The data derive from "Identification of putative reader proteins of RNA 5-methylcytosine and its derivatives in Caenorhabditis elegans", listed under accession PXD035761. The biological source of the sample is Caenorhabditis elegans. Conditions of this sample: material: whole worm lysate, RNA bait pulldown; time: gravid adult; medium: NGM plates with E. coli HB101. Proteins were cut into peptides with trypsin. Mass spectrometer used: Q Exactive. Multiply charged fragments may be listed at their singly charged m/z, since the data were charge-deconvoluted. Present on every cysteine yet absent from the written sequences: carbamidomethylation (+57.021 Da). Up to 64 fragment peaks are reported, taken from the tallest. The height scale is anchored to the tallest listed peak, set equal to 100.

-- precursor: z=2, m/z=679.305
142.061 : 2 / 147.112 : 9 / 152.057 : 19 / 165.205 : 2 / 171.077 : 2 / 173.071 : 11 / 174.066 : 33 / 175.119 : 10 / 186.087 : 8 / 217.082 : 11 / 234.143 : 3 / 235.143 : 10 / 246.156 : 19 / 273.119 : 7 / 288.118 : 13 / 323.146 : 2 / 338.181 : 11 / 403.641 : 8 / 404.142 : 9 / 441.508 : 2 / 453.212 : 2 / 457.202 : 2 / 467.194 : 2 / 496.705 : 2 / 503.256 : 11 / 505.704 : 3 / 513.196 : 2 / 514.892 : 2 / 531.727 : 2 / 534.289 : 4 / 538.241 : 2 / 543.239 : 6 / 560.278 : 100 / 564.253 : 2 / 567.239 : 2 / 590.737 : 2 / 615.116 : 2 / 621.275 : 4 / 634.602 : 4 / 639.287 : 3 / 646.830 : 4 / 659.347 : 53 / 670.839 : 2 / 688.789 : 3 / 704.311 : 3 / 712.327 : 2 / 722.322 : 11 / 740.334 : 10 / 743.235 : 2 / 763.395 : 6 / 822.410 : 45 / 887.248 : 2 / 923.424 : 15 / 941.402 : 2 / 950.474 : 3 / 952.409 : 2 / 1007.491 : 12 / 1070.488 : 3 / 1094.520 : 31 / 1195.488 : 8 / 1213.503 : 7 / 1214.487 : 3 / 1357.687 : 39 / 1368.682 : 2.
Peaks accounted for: y(8)+ 923.424; b(3)+ 288.118; b(2)+ 217.082; y(1)+ 147.112; y(7)+ 763.395; y(5)+ 534.289; y(9)+ 1070.488; y(2)+ 234.143; y(8)-H2O++ 453.212
Assignment: TDAFCTQSNVSK
Reliability: 0.90
Other possibilities: nothing close
PTMs: only the fixed ones; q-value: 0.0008; Measured neutral mass: 1356.595 Da; Order taken from the database: T1-D2, T6-Q7, S8-V10